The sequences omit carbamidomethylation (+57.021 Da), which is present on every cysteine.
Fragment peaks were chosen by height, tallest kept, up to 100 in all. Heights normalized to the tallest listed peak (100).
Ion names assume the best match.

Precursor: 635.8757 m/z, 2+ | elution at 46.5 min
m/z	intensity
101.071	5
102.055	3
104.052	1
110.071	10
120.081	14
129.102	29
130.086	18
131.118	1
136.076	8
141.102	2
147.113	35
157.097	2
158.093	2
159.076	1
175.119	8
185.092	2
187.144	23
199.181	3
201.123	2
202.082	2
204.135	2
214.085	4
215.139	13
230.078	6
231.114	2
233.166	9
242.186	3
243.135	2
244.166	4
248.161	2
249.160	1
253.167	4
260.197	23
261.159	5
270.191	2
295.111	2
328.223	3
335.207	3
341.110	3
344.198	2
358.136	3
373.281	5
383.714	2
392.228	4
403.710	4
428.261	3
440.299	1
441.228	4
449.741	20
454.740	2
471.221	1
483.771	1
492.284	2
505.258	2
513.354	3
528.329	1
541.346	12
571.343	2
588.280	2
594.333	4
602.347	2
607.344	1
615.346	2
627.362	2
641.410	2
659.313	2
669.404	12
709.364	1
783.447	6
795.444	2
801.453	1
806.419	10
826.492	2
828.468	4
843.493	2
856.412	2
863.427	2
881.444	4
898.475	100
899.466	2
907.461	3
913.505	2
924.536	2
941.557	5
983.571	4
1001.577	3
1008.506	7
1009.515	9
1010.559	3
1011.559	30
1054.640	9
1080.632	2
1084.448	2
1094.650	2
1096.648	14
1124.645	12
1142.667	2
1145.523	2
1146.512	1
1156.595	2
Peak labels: [(101.071, "immonium Q"), (129.102, "y1-H2O"), (130.086, "y1-NH3"), (147.113, "y1"), (159.076, "int. GT"), (187.144, "int. TI-CO"), (202.082, "int. ND-CO"), (215.139, "int. TI"), (230.078, "int. ND"), (242.186, "y2-H2O"), (253.167, "b2-NH3"), (260.197, "y2"), (270.191, "b2"), (335.207, "b6++"), (358.136, "int. QND"), (373.281, "y3"), (383.714, "b7-NH3++"), (392.228, "b7++"), (428.261, "b4"), (441.228, "b8-NH3++"), (449.741, "b8++"), (471.221, "int. IQND"), (492.284, "y9-H2O++"), (513.354, "a5"), (541.346, "b5"), (602.347, "y5"), (627.362, "precursor-NH3++"), (641.410, "a6"), (669.404, "b6"), (783.447, "b7"), (843.493, "y7"), (881.444, "b8-NH3"), (898.475, "b8"), (1011.559, "b9"), (1096.648, "a10"), (1124.645, "b10")]
Sequence: LRGTIQNDILK
Match probability: 0.99
Other possibilities: -
Modified residues: none
Calculated monoisotopic mass: 1269.7405 Da
Intensity explained: 66%
Bonds covered: 8 of 10

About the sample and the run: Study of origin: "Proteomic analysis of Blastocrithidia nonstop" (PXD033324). Recorded for this sample: organism: Blastocrithidia nonstop; strain: p57; material: cells; extract: tryptic peptides (FASP). The peptides result from digestion with trypsin. Instrument used: LTQ Orbitrap Elite. Fragmentation used: HCD.